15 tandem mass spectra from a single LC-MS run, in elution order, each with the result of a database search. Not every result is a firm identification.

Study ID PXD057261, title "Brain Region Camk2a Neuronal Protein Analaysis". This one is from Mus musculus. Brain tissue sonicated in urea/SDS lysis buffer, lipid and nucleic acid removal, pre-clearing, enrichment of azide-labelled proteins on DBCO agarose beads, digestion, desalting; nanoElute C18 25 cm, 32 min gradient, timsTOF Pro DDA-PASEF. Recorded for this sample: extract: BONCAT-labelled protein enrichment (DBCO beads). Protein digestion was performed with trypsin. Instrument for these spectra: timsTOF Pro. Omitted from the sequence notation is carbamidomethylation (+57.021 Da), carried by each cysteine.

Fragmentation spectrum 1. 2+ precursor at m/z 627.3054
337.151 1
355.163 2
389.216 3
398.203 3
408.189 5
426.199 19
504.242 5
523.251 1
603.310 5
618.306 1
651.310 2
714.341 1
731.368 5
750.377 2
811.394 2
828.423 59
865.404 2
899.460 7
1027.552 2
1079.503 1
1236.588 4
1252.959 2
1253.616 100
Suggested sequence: [Glu->pyro-Glu]-EDKAPQVDVDR
Conf.: more likely than not
Measured neutral mass: 1252.596 Da
Labelled peaks: 337.151 b(3)-H2O, 355.163 b(3), 389.216 y(3), 398.203 a(4), 408.189 b(4)-H2O, 426.199 b(4), 504.242 y(4), 523.251 b(5), 603.310 y(5), 618.306 parent-H2O++, 651.310 b(6), 714.341 y(6)-NH3, 731.368 y(6), 750.377 b(7), 811.394 y(7)-NH3, 828.423 y(7), 865.404 b(8), 899.460 y(8), 1027.552 y(9), 1079.503 b(10), 1253.616 parent

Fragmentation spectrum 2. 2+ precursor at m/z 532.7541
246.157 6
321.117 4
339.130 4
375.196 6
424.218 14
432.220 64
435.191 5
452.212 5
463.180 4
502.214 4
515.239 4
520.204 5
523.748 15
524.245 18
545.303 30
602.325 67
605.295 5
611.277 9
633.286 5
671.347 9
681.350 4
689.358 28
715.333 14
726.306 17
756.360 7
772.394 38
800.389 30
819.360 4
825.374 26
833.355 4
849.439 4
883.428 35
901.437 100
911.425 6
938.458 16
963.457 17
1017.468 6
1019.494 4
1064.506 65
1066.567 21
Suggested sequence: YET[Dehydrated]SGIGEAR
Conf.: highly likely
Cleavages seen: 8 of 9 | Measured neutral mass: 1063.494 Da | Residues the ladder does not order: A9-R10
Labelled peaks: 246.157 y(2), 375.196 y(3), 432.220 y(4), 463.180 b(4), 520.204 b(5), 523.748 parent-H2O++, 524.245 parent-NH3++, 545.303 y(5), 602.325 y(6), 605.295 a(6), 633.286 b(6), 671.347 y(7)-H2O, 689.358 y(7), 772.394 y(8), 883.428 y(9)-H2O, 901.437 y(9), 1064.506 parent

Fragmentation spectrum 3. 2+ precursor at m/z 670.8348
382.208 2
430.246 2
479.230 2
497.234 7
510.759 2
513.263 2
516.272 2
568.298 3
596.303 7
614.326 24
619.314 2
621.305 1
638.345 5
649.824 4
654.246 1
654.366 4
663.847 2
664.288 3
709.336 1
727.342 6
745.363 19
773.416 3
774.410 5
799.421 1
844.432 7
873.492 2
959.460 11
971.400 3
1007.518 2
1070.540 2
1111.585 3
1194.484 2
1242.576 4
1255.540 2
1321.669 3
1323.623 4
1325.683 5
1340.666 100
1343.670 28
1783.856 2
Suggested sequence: VD[Dehydrated]GKDVMPEVNR
Conf.: about even
Measured neutral mass: 1339.655 Da
Labelled peaks: 382.208 b(4), 497.234 b(5), 596.303 b(6), 614.326 y(5), 621.305 y(11)++, 709.336 b(7)-H2O, 727.342 b(7), 745.363 y(6), 844.432 y(7), 959.460 y(8), 1340.666 parent

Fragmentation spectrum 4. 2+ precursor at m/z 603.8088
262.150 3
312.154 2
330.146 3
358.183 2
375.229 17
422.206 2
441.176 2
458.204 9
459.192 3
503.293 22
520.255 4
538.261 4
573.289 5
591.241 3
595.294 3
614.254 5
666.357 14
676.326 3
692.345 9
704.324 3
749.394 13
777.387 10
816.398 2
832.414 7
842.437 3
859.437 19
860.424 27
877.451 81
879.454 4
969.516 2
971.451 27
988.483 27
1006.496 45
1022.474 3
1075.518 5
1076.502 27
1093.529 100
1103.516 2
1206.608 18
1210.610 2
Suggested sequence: ISEQT[Dehydrated]YQLSR
Conf.: highly likely
Cleavages seen: 7 of 9 | Measured neutral mass: 1205.603 Da | Residues the ladder does not order: Q7-L8, S9-R10
Labelled peaks: 262.150 y(2), 312.154 b(3)-H2O, 503.293 y(4), 538.261 y(9)-H2O++, 595.294 parent-NH3++, 666.357 y(5), 676.326 a(6), 704.324 b(6), 749.394 y(6), 859.437 y(7)-H2O, 860.424 y(7)-NH3, 877.451 y(7), 988.483 y(8)-H2O, 1006.496 y(8), 1075.518 y(9)-H2O, 1076.502 y(9)-NH3, 1093.529 y(9), 1206.608 parent

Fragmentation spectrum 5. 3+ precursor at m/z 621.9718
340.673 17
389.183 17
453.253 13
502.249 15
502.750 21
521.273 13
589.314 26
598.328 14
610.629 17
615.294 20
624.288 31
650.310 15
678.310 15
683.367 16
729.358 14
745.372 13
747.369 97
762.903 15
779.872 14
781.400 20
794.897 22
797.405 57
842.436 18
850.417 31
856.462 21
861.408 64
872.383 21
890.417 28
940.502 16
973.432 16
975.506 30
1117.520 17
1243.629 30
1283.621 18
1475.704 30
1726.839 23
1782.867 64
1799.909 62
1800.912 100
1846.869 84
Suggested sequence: MQLKPM[Dioxidation]EINPEM[Oxidation]LNK
Conf.: less likely
Other possibilities: M[Dioxidation]QLKPMEINPEM[Oxidation]LNK (less likely)
Measured neutral mass: 1862.894 Da
Labelled peaks (first sequence): 389.183 int(KPM[Dioxidation]), 502.249 b(8)++, 521.273 y(4), 598.328 b(5), 650.310 y(5), 683.367 y(6)-CH4SO, 729.358 y(6)-H2O, 747.369 y(6), 861.408 y(7), 872.383 b(7)-H2O, 890.417 b(7), 1117.520 b(9)

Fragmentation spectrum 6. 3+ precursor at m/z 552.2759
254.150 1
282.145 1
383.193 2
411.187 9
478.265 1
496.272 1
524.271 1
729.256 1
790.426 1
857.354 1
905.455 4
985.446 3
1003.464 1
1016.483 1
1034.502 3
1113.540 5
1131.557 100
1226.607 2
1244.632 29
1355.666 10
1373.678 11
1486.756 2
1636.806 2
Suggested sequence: no peptide assigned
Measured neutral mass: 1653.806 Da

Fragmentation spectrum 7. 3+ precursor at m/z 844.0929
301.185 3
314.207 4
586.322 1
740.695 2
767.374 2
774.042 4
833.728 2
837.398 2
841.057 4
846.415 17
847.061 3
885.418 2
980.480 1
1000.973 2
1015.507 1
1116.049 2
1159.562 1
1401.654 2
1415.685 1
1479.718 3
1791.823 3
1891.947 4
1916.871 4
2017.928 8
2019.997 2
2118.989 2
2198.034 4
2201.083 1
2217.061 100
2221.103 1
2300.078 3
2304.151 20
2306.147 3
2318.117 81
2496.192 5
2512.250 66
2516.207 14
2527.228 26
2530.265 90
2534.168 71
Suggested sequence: VLTPTQVM[Oxidation]NRPSSISW[Oxidation]DGLDPGK
Conf.: less likely
Measured neutral mass: 2529.257 Da
Labelled peaks: 301.185 y(3), 314.207 b(3), 586.322 y(6), 885.418 y(8)-H2O, 1000.973 y(18)-H2O++, 1159.562 y(21)++, 1791.823 y(16), 2217.061 y(20), 2300.078 y(21)-H2O, 2318.117 y(21), 2530.265 parent

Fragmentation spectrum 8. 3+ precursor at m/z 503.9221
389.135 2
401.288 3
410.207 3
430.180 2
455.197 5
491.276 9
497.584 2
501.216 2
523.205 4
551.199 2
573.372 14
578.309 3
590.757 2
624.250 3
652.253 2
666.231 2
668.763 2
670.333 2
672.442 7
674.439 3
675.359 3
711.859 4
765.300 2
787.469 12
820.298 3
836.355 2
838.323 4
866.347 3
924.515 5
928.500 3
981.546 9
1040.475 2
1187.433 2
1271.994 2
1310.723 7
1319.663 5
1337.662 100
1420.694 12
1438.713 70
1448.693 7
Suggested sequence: ATD[Dehydrated]CVGHDVATLLR
Conf.: about even
Other possibilities: AT[Dehydrated]DCVGHDVATLLR (about even)
Measured neutral mass: 1508.744 Da
Labelled peaks (first sequence): 401.288 y(3), 491.276 y(9)++, 573.372 y(5), 672.442 y(6), 787.469 y(7), 820.298 b(8)-H2O, 838.323 b(8), 981.546 y(9), 1319.663 y(12)-H2O, 1337.662 y(12), 1420.694 y(13)-H2O, 1438.713 y(13)

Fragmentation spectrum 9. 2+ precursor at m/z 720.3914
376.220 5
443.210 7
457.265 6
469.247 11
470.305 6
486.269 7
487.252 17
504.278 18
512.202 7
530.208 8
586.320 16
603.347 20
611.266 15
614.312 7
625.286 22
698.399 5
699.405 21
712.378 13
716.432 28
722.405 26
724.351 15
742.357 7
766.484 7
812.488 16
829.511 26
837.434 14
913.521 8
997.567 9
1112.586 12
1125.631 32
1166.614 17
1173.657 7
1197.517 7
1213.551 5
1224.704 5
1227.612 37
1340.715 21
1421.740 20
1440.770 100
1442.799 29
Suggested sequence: VLDDGE[Dehydrated]LLVQQTK
Conf.: highly likely
Cleavages seen: 9 of 12 | Measured neutral mass: 1438.768 Da | Residues the ladder does not order: G5-E6, Q11-K13
Labelled peaks: 376.220 y(3), 443.210 b(4), 486.269 y(4)-H2O, 487.252 y(4)-NH3, 504.278 y(4), 586.320 y(5)-NH3, 603.347 y(5), 611.266 b(6), 614.312 y(11)++, 699.405 y(6)-NH3, 716.432 y(6), 724.351 b(7), 812.488 y(7)-NH3, 829.511 y(7), 837.434 b(8), 997.567 y(9), 1112.586 y(10), 1227.612 y(11), 1340.715 y(12)

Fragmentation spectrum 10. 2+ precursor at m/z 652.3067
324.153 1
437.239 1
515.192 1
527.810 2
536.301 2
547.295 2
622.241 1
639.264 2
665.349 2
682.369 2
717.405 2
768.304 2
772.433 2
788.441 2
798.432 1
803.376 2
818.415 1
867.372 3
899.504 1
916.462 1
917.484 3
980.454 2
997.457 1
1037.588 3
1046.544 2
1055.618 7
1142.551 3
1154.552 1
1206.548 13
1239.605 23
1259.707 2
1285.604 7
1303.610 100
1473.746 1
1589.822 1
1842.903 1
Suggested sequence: PPEIVEQM[Oxidation]GCK
Conf.: highly likely
Cleavages seen: 6 of 10 | Measured neutral mass: 1302.599 Da | Residues the ladder does not order: P2-E3, Q7-G9, C10-K11
Labelled peaks: 324.153 b(3), 437.239 b(4), 536.301 b(5), 622.241 y(5)-NH3, 639.264 y(5), 665.349 b(6), 768.304 y(6), 803.376 y(7)-CH4SO, 867.372 y(7), 980.454 y(8), 997.457 b(9), 1142.551 y(10)-CH4SO, 1206.548 y(10)

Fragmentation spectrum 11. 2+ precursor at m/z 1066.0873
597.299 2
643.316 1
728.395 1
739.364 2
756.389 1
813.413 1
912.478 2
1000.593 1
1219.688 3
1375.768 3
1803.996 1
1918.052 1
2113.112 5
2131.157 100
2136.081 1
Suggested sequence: VNNS[Formyl]SLIGVGYTQTLRPGVK
Conf.: less likely
Other possibilities: VNNSS[Formyl]LIGVGYTQTLRPGVK (less likely)
Measured neutral mass: 2130.160 Da
Labelled peaks (first sequence): 643.316 b(6), 728.395 a(7), 739.364 b(7)-NH3, 756.389 b(7), 813.413 b(8), 912.478 b(9), 1219.688 y(11), 1375.768 y(13), 1803.996 y(17), 1918.052 y(18), 2131.157 parent

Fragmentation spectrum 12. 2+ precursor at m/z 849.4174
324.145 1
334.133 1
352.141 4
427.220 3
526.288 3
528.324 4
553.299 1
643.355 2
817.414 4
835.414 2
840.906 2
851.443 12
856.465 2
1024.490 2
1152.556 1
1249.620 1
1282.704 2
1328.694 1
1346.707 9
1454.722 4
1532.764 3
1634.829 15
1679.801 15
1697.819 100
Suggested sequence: [Formyl]-HWPFM[Oxidation]VVNDAGRPK
Conf.: about even
Measured neutral mass: 1696.820 Da
Labelled peaks: 324.145 a(2), 334.133 b(2)-H2O, 352.141 b(2), 528.324 y(5), 643.355 y(6), 817.414 parent-CH4SO++, 840.906 parent-NH3++, 856.465 y(8), 1249.620 y(11), 1328.694 y(12)-H2O, 1346.707 y(12), 1532.764 y(13), 1697.819 parent

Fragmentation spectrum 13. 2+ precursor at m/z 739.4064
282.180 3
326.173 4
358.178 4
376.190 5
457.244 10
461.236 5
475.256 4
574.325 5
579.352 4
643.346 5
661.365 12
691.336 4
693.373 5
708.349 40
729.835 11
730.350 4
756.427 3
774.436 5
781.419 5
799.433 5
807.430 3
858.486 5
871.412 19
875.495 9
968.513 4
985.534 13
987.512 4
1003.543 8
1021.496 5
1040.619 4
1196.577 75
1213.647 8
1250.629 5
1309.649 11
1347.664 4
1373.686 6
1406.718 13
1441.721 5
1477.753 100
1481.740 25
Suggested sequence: [Formyl]-FVTVQTISGTGALR
Conf.: less likely
Measured neutral mass: 1476.798 Da
Labelled peaks: 358.178 b(3)-H2O, 376.190 b(3), 457.244 b(4)-H2O, 475.256 b(4), 574.325 y(6), 643.346 y(7)-H2O, 661.365 y(7), 756.427 y(8)-H2O, 774.436 y(8), 799.433 b(7)-H2O, 875.495 y(9), 985.534 y(10)-H2O, 1003.543 y(10)

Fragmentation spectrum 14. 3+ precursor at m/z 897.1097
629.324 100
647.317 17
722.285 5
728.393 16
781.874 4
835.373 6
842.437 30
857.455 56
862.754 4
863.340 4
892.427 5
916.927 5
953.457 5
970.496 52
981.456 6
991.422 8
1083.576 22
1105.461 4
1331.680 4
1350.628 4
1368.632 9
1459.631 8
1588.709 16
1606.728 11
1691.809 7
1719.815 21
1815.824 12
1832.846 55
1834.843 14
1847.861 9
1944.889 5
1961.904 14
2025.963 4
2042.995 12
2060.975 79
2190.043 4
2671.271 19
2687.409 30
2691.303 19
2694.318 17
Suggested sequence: [Glu->pyro-Glu]-EKPYFPIPEDCTFIQNVPLEDR
Conf.: less likely
Measured neutral mass: 2688.307 Da
Labelled peaks: 629.324 y(5), 647.317 b(5), 728.393 y(6), 842.437 y(7), 857.455 b(7), 916.927 y(15)++, 970.496 y(8), 981.456 b(16)++, 1083.576 y(9), 1588.709 b(13)-H2O, 1606.728 b(13), 1691.809 a(14), 1719.815 b(14), 1815.824 y(15)-NH3, 1832.846 y(15), 1847.861 b(15), 1944.889 b(16)-NH3, 1961.904 b(16), 2025.963 y(17)-NH3, 2042.995 y(17), 2060.975 b(17), 2190.043 y(18)

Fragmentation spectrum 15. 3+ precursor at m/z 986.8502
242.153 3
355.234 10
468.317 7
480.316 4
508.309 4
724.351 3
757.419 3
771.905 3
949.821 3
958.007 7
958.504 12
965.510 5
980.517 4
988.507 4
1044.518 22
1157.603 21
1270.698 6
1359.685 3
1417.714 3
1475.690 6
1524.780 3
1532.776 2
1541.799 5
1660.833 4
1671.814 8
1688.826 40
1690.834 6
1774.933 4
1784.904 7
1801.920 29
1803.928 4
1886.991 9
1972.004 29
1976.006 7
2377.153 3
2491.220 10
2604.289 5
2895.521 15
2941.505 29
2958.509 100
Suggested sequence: IQLINNM[Dioxidation]LDKVNEMIIGGGM[Oxidation]AFTFLK
Conf.: less likely
Other possibilities: IQLINNMLDKVNEM[Dioxidation]IIGGGM[Oxidation]AFTFLK (less likely)
Measured neutral mass: 2957.529 Da
Labelled peaks (first sequence): 242.153 b(2), 355.234 b(3), 468.317 b(4), 508.309 y(4), 958.007 b(16)++, 958.504 b(16)++ isotope, 965.510 parent-CH4SO+++, 980.517 y(10)-CH4SO, 1044.518 y(10), 1157.603 y(11), 1270.698 y(12), 1660.833 a(14), 1671.814 b(14)-NH3, 1688.826 b(14), 1784.904 b(15)-NH3, 1801.920 b(15), 1972.004 b(17), 2377.153 y(21), 2491.220 y(22), 2604.289 y(23), 2958.509 parent